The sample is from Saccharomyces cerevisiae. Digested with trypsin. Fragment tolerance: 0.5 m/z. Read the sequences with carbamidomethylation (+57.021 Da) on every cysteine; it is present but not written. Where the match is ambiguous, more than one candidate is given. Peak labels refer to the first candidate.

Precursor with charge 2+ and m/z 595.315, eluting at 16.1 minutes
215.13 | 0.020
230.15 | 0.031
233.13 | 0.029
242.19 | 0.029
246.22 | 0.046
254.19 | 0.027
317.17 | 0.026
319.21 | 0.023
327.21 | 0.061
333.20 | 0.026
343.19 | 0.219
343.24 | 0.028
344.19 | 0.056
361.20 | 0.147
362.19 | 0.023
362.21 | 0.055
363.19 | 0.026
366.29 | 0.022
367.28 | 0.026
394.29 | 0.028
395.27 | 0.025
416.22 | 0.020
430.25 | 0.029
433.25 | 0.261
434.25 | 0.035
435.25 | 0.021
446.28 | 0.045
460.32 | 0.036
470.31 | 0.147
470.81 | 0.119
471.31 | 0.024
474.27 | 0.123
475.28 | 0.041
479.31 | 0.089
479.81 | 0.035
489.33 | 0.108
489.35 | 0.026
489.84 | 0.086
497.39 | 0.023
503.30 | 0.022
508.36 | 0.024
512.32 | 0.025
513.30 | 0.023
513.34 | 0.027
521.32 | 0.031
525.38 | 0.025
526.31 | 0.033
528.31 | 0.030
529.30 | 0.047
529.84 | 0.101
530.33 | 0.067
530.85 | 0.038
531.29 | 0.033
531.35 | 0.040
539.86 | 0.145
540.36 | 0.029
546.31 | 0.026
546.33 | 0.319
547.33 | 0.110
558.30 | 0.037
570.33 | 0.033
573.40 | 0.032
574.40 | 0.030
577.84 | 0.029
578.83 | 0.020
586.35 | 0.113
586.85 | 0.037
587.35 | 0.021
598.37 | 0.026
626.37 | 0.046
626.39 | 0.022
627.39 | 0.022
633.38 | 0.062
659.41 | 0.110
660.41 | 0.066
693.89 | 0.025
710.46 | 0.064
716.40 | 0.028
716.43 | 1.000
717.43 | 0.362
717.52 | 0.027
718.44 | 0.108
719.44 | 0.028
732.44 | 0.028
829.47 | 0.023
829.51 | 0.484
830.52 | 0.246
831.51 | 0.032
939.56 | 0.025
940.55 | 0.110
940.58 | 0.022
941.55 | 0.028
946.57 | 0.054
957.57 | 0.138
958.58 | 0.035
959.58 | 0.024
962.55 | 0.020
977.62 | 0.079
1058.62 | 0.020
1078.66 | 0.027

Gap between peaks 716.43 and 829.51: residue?
The observed gap, 113.08, agrees with the residue mass of leucine or isoleucine (L/I), 113.08.

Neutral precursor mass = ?
1188.615 Da; that is (m/z − 1.00728) times 2.

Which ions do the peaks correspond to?
y3 (319.21), y4 (433.25), y5 (546.33), y6 (659.41), y7 (716.43), y8 (829.51), y9 (957.57), y9++ (479.31), y10 (1058.62), y10++ (529.84), b2 (233.13), b3 (361.20), b4 (474.27), y4-NH3 (416.22), y5-H2O (528.31), y5-NH3 (529.30), y9-H2O (939.56), y9-NH3 (940.55), y9-H2O++ (470.31), b2-H2O (215.13), b3-H2O (343.19), b5-H2O (513.34), b6-H2O (626.37), a3 (333.20), a4 (446.28), prec-H2O++ (586.35), b3 isotope (362.19), y4 isotope (434.25), b4 isotope (475.28), y5 isotope (547.33), y7 isotope (717.43), y8 isotope (830.52)

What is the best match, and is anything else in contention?
1. MTQLGLLNDGK 0.99

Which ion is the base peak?
m/z: 716.43 | Ion: y7 | Description: the last 7 residues (GLLNDGK), charge 1+

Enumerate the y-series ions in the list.
y3, y4, y5, y6, y7, y8, y9 and y10.

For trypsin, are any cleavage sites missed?
Zero missed sites.

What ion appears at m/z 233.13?
The annotation at m/z 233.13 is b2, which stands for the first 2 residues (MT), charge 1+.